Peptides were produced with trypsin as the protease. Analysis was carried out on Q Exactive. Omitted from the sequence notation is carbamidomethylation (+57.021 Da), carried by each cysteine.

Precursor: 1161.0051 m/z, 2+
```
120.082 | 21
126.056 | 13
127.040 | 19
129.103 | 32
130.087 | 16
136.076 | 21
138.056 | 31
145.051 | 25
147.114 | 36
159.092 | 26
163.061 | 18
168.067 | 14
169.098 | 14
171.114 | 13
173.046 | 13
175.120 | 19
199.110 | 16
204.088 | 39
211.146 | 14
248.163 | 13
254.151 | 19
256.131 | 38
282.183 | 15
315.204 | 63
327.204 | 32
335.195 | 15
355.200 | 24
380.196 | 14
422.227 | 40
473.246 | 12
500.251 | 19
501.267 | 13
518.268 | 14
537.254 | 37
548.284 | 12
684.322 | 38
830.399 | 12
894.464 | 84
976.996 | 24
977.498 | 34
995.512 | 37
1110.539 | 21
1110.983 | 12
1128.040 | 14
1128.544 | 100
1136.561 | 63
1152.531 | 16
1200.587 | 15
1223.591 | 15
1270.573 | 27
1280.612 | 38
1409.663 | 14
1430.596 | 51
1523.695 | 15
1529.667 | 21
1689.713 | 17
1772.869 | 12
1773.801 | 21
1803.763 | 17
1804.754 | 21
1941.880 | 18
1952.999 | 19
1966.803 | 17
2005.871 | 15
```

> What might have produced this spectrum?
#1 TPGVYNCVCCDTPLFDSSTK (confidence 0.99)

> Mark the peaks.
imm. F 120.082 | y1-H2O 129.103 | y1-NH3 130.087 | imm. Y 136.076 | y1 147.114 | a2 171.114 | b2 199.110 | int PL 211.146 | y2 248.163 | int PGV 254.151 | b3 256.131 | a4 327.204 | y3 335.195 | b4 355.200 | y4 422.227 | int PLFD 473.246 | b5-H2O 500.251 | b5 518.268 | y5 537.254 | y6 684.322 | y8 894.464 | y9-H2O 977.498 | y9 995.512 | y10 1110.539 | y11 1270.573 | y12 1430.596 | y13 1529.667 | y14 1689.713 | y15 1803.763 | y15 isotope 1804.754 | y16 1966.803

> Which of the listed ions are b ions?
b2, b3, b4 and b5.

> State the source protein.
Peptide methionine sulfoxide reductase B1, chloroplastic (MSRB1, Q9C8M2), residues 108 to 127 (shared; other genes: 2).